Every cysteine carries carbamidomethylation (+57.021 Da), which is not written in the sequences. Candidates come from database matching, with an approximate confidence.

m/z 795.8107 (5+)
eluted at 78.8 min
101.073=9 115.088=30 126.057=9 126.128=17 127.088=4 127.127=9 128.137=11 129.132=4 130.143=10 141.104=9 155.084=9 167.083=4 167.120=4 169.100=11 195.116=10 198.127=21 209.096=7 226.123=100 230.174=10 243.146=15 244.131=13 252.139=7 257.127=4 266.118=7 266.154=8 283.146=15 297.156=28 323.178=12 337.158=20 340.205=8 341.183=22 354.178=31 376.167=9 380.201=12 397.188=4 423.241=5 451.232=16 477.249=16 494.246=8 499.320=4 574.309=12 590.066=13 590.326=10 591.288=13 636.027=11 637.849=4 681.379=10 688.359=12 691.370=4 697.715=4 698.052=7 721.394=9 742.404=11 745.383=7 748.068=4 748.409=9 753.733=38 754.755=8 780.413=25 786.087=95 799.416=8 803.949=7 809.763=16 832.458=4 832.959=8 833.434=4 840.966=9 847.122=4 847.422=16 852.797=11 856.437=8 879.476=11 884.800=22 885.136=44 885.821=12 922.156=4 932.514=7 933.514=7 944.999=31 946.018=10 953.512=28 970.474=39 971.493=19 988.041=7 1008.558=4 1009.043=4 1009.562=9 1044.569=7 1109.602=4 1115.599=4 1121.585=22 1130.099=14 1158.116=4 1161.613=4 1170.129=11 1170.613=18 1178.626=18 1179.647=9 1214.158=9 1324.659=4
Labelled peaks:
* 244.131 = y2
* 341.183 = y3
* 681.379 = y6
* 840.966 = y16 2+
* 953.512 = y18 2+
* 697.715 = y20 3+
* 721.394 = y21 3+
* 1130.099 = y22 2+
* 753.733 = y22 3+
* 1178.626 = y23 2+
* 786.087 = y23 3+
* 1214.158 = y24 2+
* 809.763 = y24 3+
* 884.800 = y26 3+
* 226.123 = b2
* 283.146 = b3
* 380.201 = b4
* 477.249 = b5
* 574.309 = b6
* 742.404 = b8
* 799.416 = b9
* 856.437 = b10
* 970.474 = b11
* 933.514 = y9-H2O
* 803.949 = y15-NH3 2+
* 832.458 = y16-NH3 2+
* 944.999 = y18-NH3 2+
* 1008.558 = y19-H2O 2+
* 1009.043 = y19-NH3 2+
* 1121.585 = y22-NH3 2+
* 1170.129 = y23-NH3 2+
* 209.096 = b2-NH3
* 266.118 = b3-NH3
* 198.127 = a2
* 127.088 = internal-GP-CO
* 141.104 = internal-PA-CO
* 155.084 = internal-GP
* 167.120 = internal-PP-CO
* 169.100 = internal-PA
* 195.116 = internal-PP
* 257.127 = internal-QQ
* 297.156 = internal-PQA
* 354.178 = internal-PQQ
* 397.188 = internal-GNPQ
* 451.232 = internal-PQQP
* 101.073 = imm. Q
* 698.052 = y20 3+ isotope
* 885.136 = y26 3+ isotope
Candidate: PQGPPPPAGGNPQQPQAPPAGQPQGPPRPPQGGRPSRPPQ
Probability: 90%
Molecular formula: C173H268N58O51 | Calculated mass: 3974.0160 Da | Precursor error: +0.3 ppm | Share of listed intensity explained: 63% | Cleavages seen: 20 of 39 | Measured neutral mass: 3974.017 Da | Order not fixed by the main ion series: P1-Q2, P7-A8, P12-Q14, P15-Q16, G21-Q22, P23-Q24, G25-R34, P35-R37, P39-Q40

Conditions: Sample: Homo sapiens. Conditions of this sample: material: induced sputum supernatant. For these spectra the fragmentation method was HCD.